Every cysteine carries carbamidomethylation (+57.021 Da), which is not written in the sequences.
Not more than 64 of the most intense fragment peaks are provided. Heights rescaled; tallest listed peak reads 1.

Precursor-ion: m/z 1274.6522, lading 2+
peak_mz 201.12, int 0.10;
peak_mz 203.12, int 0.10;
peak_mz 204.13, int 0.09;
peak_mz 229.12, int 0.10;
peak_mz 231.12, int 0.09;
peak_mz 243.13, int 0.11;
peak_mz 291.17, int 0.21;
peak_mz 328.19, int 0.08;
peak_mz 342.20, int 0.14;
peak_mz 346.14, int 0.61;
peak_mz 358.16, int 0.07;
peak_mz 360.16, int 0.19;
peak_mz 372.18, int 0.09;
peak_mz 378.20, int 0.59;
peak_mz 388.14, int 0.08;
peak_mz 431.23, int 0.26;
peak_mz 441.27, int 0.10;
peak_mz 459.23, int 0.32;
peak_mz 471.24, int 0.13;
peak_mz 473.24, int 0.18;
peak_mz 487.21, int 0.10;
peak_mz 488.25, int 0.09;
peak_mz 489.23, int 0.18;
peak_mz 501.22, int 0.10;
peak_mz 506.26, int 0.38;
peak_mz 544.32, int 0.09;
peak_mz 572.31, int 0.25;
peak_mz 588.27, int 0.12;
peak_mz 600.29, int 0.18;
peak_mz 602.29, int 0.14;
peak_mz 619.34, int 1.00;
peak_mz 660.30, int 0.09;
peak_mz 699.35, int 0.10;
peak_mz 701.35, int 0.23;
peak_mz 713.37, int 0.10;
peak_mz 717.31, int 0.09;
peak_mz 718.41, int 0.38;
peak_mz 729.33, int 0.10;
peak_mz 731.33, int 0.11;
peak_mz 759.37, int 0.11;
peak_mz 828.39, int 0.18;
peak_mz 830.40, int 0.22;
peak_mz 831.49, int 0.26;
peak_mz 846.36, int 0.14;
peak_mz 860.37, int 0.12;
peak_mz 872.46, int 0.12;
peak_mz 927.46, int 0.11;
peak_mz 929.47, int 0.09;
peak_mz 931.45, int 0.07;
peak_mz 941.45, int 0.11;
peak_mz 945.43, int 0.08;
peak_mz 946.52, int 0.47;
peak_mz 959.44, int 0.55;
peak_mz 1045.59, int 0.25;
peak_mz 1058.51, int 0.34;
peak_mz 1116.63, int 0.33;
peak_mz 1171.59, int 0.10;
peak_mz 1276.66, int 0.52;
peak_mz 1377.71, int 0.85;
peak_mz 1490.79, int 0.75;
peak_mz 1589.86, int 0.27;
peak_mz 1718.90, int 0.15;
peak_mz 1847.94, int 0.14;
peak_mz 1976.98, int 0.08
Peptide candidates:
- VMDILEEEVLTCAVDLVLQSSGK (0.99)
Mods: only the fixed ones | Chemical formula: C109H186N26O39S2 | Calculated monoisotopic mass: 2547.2812 Da | Precursor error: +3.4 ppm | Intensity explained: 85% | Backbone bonds with an ion: 20 of 22 | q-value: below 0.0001 | Protein match: Tudor domain-containing protein 1 (Tdrd1, Q99MV1)
Marked peaks: 619.34 y6 | 1377.71 y13 | 1490.79 y14 | 346.14 b3 | 378.20 y4 | 959.44 b8 | 1276.66 y12 | 946.52 y9 | 718.41 y7 | 506.26 y5 | 1058.51 b9 | 1116.63 y11 | 459.23 b4 | 1589.86 y15 | 431.23 a4 | 831.49 y8 | 1045.59 y10 | 572.31 b5 | 701.35 b6 | 830.40 b7 | 291.17 y3 | 360.16 internal MDI | 473.24 internal MDIL | 489.23 y5-NH3 | 1718.90 y16 | 342.20 internal DIL | 1847.94 y17 | 471.24 internal DILE | 243.13 internal LE | 441.27 internal DLVL | 229.12 internal DI | 501.22 internal LEEE | 203.12 a2 | 201.12 internal DI-CO | 1171.59 b10 | 487.21 internal EEEV | 204.13 y2 | 231.12 b2 | 372.18 internal LEE | 544.32 a5 | 488.25 y5-H2O | 388.14 internal EEE | 328.19 internal VDL | 1976.98 y18 | 358.16 internal EEV | 931.45 a8

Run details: In terms of species, the sample is from Mus musculus. Experimental condition: material: chromatoid body from testis; genotype: control (Smg6 floxed, Ngn3-Cre negative); extract: DDX4 immunoprecipitation (chromatoid body isolation). Proteins were cut into peptides with trypsin. The mass spectrometer used was LTQ Orbitrap Elite, with HCD as the fragmentation method.